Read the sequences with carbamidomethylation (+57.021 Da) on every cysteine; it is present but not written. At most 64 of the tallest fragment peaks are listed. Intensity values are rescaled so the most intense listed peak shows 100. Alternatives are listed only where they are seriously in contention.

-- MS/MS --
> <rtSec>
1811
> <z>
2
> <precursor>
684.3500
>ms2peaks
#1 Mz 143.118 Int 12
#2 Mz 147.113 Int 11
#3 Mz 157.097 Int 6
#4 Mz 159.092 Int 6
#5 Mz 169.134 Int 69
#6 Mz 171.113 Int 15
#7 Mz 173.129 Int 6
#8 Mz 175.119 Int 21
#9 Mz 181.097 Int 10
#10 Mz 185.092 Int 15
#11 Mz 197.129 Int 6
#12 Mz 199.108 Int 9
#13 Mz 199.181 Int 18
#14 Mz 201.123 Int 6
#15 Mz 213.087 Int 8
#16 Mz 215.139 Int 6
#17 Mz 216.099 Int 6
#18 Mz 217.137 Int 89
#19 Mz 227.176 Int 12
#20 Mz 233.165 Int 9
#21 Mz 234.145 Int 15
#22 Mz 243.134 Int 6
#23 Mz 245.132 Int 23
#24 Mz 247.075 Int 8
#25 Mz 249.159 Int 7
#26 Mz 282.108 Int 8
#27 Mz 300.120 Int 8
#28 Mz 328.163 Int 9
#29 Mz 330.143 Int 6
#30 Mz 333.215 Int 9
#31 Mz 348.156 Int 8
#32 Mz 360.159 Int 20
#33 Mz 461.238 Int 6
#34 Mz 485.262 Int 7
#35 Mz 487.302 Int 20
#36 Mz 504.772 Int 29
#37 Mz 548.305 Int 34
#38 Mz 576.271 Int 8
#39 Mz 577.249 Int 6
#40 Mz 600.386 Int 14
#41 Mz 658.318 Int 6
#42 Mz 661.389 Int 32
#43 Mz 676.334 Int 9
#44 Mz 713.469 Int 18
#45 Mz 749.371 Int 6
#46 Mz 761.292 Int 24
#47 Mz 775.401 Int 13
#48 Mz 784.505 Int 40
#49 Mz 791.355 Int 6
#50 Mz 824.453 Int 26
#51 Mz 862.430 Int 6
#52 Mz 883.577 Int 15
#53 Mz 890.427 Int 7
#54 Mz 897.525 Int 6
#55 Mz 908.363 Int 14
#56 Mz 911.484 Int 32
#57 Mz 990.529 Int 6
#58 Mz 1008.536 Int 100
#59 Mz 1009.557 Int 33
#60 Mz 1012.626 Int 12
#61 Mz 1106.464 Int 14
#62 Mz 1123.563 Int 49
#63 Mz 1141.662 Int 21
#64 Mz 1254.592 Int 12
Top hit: IMDPSYLSQVSK, confident
Modified residues: none | Calculated mass: 1366.6803 Da | Share of listed intensity explained: 52% | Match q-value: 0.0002 | Measured neutral mass: 1366.685 Da | Residues the ladder does not order: I1-M2, S8-Q9
Fragment assignments: 147.113 -> y1 +K, 234.145 -> y2 +S, 333.215 -> y3 +V, 548.305 -> y5 +SQ, 661.389 -> y6 +L, 824.453 -> y7 +Y, 911.484 -> y8 +S, 1008.536 -> y9 +P, 504.772 -> y9^2, 1123.563 -> y10 +D, 245.132 -> b2 +IM, 360.159 -> b3 +D, 990.529 -> y9-H2O, 217.137 -> a2, 157.097 -> internal PS-CO, 173.129 -> internal LS-CO, 185.092 -> internal PS, 201.123 -> internal LS, 213.087 -> internal DP, 216.099 -> internal SQ, 247.075 -> internal MD, 282.108 -> internal DPS-H2O, 300.120 -> internal DPS, 330.143 -> internal PSY-H2O, 348.156 -> internal PSY, 461.238 -> internal PSYL, 676.334 -> internal PSYLSQ

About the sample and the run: The biological material was derived from Arabidopsis thaliana. Experimental condition: strain: Columbia-0; material: germinating seeds; genotype: wild type; extract: total protein, chloroform/methanol precipitation, tryptic digest. Digestion: trypsin. Mass spectrometer Q Exactive HF, fragmentation HCD.